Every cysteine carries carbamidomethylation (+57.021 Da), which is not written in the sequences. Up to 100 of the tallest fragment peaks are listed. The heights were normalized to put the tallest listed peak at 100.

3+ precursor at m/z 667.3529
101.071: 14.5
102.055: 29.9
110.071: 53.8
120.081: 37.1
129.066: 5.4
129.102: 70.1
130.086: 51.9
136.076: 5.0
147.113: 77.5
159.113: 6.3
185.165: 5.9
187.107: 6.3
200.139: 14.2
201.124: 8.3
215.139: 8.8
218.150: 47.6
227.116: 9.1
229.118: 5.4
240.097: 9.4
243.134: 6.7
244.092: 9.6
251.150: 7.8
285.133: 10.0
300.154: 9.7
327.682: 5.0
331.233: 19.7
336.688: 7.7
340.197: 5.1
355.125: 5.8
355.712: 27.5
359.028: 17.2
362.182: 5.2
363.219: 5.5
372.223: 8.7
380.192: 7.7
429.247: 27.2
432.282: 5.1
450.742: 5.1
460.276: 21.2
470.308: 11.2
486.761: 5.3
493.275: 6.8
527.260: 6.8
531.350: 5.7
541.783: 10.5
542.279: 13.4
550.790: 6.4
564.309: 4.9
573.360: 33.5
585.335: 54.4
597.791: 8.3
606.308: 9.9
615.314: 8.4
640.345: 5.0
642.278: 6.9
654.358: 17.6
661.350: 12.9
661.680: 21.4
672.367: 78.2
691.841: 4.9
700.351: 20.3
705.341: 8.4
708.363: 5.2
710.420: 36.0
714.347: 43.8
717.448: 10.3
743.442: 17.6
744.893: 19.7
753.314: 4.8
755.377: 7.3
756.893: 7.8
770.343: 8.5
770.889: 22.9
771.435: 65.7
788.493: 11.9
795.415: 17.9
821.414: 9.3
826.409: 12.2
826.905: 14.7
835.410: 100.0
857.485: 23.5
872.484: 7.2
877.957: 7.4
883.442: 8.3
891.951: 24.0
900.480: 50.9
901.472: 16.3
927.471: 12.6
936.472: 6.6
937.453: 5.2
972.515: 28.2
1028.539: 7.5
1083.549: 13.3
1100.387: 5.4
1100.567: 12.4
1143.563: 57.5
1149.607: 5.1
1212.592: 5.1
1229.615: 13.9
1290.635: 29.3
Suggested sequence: SRLLDSVEQDFHLEIAK
Match probability: 99%
Modifications: none
Elemental formula: C88H142N24O29
Theoretical neutral mass: 1999.0375 Da
Share of listed intensity explained: 84%
Bonds covered: 13 of 16
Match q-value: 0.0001
Protein: Twinfilin-2 (TWF2, Q6IBS0)
Position in protein: 277-293
Ions assigned: 835.410 [b14^2+] | 672.367 [b6] | 147.113 [y1] | 129.102 [y1-18] | 771.435 [b7] | 1143.563 [b10] | 585.335 [b5] | 110.071 [immonium H] | 130.086 [y1-17] | 900.480 [b8] | 218.150 [y2] | 714.347 [b12^2+] | 120.081 [immonium F] | 710.420 [y6] | 573.360 [y5] | 102.055 [immonium E] | 1290.635 [b11] | 972.515 [y8] | 355.712 [y6^2+] | 429.247 [y7^2+] | 891.951 [b15^2+] | 857.485 [y7] | 770.889 [b13^2+] | 661.680 [precursor-17^3+] | 460.276 [y4] | 331.233 [y3] | 743.442 [a7] | 654.358 [b6-18] | 826.905 [b14-17^2+] | 101.071 [immonium Q] | 200.139 [y2-18] | 1229.615 [y10] | 542.279 [y9-17^2+] | 1083.549 [y9-17] | 661.350 [precursor-18^3+] | 927.471 [b16^2+] | 1100.567 [y9] | 826.409 [b14-18^2+] | 470.308 [b4] | 541.783 [y9-18^2+] | 285.133 [internal FH] | 606.308 [y10-18^2+] | 244.092 [internal QD] | 227.116 [b2-17] | 215.139 [internal LE-28] | 615.314 [y10^2+] | 705.341 [b12-18^2+] | 201.124 [y2-17] | 251.150 [internal HL] | 336.688 [b6^2+] | 380.192 [internal HLE] | 1028.539 [b9] | 872.484 [a8] | 527.260 [internal FHLE] | 493.275 [internal HLEI] | 243.134 [internal LE] | 550.790 [y9^2+] | 187.107 [internal SV] | 159.113 [internal SV-28] | 229.118 [internal LD] | 486.761 [y8^2+] | 362.182 [internal HLE-18] | 708.363 [y12^2+] | 450.742 [b8^2+] | 340.197 [b3-17] | 1212.592 [y10-17] | 327.682 [b6-18^2+]

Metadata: The specimen is from Homo sapiens. Conditions of this sample: material: brain; extract: sarkosyl-insoluble fraction; method: label-free LC-MS/MS, Q Exactive Plus. The enzyme used for digestion was trypsin. Method used for fragmentation: HCD.